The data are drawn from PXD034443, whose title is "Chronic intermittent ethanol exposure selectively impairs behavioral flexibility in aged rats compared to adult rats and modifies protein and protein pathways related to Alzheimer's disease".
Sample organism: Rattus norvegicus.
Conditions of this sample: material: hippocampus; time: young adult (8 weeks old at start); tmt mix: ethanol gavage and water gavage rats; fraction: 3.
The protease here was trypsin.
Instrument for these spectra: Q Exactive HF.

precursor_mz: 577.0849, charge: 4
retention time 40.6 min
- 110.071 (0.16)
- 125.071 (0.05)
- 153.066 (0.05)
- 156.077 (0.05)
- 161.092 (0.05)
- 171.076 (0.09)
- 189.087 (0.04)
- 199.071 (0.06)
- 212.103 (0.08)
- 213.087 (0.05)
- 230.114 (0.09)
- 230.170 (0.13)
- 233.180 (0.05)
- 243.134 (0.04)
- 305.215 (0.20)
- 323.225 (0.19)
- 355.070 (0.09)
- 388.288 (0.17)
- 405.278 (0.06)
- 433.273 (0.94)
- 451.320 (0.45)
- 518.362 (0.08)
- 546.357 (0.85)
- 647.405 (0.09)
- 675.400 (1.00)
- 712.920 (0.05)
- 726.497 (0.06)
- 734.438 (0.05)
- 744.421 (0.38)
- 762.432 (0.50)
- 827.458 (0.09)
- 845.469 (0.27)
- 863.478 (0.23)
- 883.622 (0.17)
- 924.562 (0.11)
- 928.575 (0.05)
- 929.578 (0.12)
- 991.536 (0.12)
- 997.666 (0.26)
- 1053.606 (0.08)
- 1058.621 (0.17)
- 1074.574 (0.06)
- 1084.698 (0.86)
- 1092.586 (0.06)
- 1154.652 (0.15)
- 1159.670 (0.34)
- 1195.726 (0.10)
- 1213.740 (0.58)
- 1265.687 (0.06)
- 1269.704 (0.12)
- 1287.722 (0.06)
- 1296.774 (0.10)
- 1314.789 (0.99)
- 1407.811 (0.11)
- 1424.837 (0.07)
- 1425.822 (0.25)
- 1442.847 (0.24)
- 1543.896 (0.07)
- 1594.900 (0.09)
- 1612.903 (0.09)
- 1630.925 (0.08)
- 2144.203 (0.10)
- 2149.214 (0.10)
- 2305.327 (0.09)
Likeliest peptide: [TMTpro]-QLESTQTESNK[TMTpro]K[TMTpro] - firm
PTMs: a TMTpro tag on the N-terminus, a TMTpro tag on K11 and a TMTpro tag on K12
Chemical formula: C80[13C]21H172N20[15N]6O33
Explained intensity: 77%
From protein: Kinesin-1 heavy chain (Kif5b, Q2PQA9)
Residues: 610-621
Species: Rattus norvegicus
Precursor neutral mass: 2304.310 Da
Stretches of unproven order: none
Fragment ions: {"161.092": "internal ST-CO", "171.076": "internal ST-H2O", "189.087": "internal ST", "212.103": "internal TQ-H2O", "230.114": "internal TQ", "243.134": "internal LE", "305.215": "whole tag", "405.278": "a1", "433.273": "b1", "451.320": "y1", "518.362": "a2", "546.357": "b2", "647.405": "a3", "675.400": "b3", "712.920": "y7-H2O++", "734.438": "a4", "744.421": "b4-H2O", "762.432": "b4", "845.469": "b5-H2O", "863.478": "b5", "883.622": "y2", "991.536": "b6", "997.666": "y3", "1074.574": "b7-H2O", "1084.698": "y4", "1092.586": "b7", "1195.726": "y5-H2O", "1213.740": "y5", "1296.774": "y6-H2O", "1314.789": "y6", "1424.837": "y7-H2O", "1425.822": "y7-NH3", "1442.847": "y7", "1543.896": "y8", "1612.903": "y9-H2O", "1630.925": "y9", "2305.327": "precursor"}